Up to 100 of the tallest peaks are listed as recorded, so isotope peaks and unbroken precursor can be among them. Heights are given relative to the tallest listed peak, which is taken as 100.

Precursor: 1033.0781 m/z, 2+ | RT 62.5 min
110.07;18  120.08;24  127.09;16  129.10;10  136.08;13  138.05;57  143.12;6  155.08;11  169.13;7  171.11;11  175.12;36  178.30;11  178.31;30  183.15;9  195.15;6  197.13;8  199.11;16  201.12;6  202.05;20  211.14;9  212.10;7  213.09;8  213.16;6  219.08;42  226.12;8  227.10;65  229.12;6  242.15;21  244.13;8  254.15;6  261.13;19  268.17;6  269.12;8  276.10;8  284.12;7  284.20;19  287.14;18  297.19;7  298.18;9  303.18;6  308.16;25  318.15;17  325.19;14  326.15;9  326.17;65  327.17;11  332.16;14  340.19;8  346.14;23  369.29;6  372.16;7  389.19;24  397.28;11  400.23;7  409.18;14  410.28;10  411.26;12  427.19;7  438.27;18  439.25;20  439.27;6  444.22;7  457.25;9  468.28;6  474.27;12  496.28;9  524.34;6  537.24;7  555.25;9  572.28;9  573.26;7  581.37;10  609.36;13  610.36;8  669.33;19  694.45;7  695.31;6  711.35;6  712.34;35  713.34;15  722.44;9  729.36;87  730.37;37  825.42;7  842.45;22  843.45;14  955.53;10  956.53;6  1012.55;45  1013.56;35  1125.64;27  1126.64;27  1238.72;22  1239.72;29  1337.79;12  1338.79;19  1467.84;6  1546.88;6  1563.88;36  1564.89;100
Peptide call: AM[+15.9949]LGLPEVLLGLLPGGGGTQR
Confidence: near certain, 99%
Modified residues: oxidation on M2 | Share of listed intensity explained: 53% | Bond coverage: 13 of 20 | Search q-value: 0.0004 | Residues the ladder does not order: A1-M2, P6-E7, P14-T19
Peak labels: b2-CH4SO (155.08), y1 (175.12), internal-PGG (212.10), b2 (219.08), b3-CH4SO (268.17), internal-PGGG (269.12), internal-LGL (284.20), y2 (303.18), internal-PEV-H2O (308.16), internal-M[+15.9949]LG (318.15), b4-CH4SO (325.19), internal-PGGGG (326.15), internal-PEV (326.17), internal-PEV M+1 (327.17), b3 (332.16), internal-LPE (340.19), b4 (389.19), internal-LLGL (397.28), internal-PGGGGT (427.19), b5-CH4SO (438.27), internal-LPEV (439.25), b5-CH4SO M+1 (439.27), y4-NH3 (444.22), internal-PEVLLG (609.36), internal-PEVLLG M+1 (610.36), y8-H2O (711.35), y8-NH3 (712.34), y8-NH3 M+1 (713.34), y8 (729.36), y8 M+1 (730.37), y9-NH3 (825.42), y9 (842.45), y9 M+1 (843.45), y10 (955.53), y10 M+1 (956.53), y11 (1012.55), y11 M+1 (1013.56), y12 (1125.64), y12 M+1 (1126.64), y13 (1238.72), y13 M+1 (1239.72), y14 (1337.79), y14 M+1 (1338.79), y16 (1563.88)

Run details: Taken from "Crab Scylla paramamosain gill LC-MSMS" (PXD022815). The sample material stems from Scylla paramamosain. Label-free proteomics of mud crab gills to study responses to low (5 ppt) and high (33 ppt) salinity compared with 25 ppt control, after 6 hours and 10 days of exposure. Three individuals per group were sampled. Proteins were subjected to digestion with trypsin. Instrument = Orbitrap Fusion Lumos; fragmentation = HCD.